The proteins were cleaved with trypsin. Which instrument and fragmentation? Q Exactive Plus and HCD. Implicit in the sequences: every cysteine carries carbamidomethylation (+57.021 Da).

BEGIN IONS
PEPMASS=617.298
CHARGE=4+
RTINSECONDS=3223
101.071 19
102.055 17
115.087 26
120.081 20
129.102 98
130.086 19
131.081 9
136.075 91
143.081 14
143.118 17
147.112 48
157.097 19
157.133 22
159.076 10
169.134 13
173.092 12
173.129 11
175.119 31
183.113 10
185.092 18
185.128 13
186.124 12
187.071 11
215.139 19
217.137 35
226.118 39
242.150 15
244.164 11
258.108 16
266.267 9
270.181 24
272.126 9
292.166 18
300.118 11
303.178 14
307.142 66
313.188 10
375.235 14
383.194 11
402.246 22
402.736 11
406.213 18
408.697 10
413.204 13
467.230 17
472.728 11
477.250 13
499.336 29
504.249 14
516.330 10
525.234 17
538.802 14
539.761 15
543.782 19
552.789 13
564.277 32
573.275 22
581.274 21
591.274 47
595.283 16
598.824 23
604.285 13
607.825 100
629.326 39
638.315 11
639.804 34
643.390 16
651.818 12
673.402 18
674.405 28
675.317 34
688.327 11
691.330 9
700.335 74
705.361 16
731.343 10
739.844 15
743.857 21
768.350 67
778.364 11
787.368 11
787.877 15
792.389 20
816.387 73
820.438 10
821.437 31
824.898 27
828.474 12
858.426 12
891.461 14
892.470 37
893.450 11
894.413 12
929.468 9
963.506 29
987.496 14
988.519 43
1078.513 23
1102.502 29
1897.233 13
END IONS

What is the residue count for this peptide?
Peptide length = 22 residues.

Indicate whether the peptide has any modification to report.
The answer is no.

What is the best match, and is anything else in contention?
KQSGLDYTSSPSIDEDEDVRPK - near certain, 99%

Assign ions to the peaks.
147.112 is y1; 244.164 is y2; 499.336 is y4; 858.426 is y7; 1102.502 is y9; 651.818 is y11^2; 700.335 is y12^2; 467.230 is y12^3; 743.857 is y13^2; 787.368 is y14^2; 629.326 is b6; 792.389 is b7; 893.450 is b8; 129.102 is y1-18; 130.086 is y1-17; 691.330 is y12-18^2; 778.364 is y14-18^2; 120.081 is b2-18^2; 731.343 is b14-18^2; 272.126 is internal SSP; 413.204 is internal PSID; 101.071 is Q immonium; 102.055 is E immonium; 136.075 is Y immonium; 787.877 is y14^2 iso1
Probable co-eluting peptide: VGLAAM(+15.99)SAIVQR (2+), giving 157.097 is b2; 175.119 is y1; 270.181 is b3; 303.178 is y2; 402.246 is y3; 673.402 is y6; 820.438 is y7